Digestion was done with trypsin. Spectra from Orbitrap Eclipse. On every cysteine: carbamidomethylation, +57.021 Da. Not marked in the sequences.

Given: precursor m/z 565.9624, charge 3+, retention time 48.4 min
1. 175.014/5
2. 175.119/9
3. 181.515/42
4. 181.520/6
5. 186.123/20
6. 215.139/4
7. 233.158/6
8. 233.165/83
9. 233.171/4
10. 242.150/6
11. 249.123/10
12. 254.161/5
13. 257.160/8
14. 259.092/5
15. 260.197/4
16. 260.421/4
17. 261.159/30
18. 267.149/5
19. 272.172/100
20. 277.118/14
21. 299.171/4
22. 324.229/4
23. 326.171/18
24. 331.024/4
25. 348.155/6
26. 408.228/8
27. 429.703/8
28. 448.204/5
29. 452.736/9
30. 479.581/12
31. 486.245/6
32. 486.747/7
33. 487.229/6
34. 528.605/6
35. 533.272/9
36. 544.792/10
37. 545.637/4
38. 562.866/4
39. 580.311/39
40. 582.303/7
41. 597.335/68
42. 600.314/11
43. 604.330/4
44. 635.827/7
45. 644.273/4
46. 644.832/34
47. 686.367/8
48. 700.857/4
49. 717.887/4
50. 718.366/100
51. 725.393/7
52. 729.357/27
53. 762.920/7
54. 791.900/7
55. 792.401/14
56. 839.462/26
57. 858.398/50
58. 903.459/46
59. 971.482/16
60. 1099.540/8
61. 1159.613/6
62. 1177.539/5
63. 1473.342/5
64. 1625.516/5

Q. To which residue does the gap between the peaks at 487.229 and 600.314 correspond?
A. The gap is 113.085, which matches leucine or isoleucine (L/I), residue mass 113.084.

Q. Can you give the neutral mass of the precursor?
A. 1694.865 Da. Working: subtract the proton mass 1.00728 from the m/z, then multiply by 3.

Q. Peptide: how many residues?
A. Residues: 14.

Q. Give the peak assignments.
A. y1+ +R = 175.119; y2+ +P = 272.172; y5+ +PLD = 597.335; y5++ = 299.171; y6+ +Q = 725.393; b4+ = 487.229; b5+ +L = 600.314; b6+ +E = 729.357; b7+ +E = 858.398; b7++ = 429.703; b8+ +L = 971.482; b8++ = 486.245; b9+ +Q = 1099.540; y2-H2O+ = 254.161; y5-NH3+ = 580.311; b5-H2O+ = 582.303; internal PLD = 326.171; b8++ iso1 = 486.747

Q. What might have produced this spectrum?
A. HFTTLEELQPLDPR (near certain, 99%)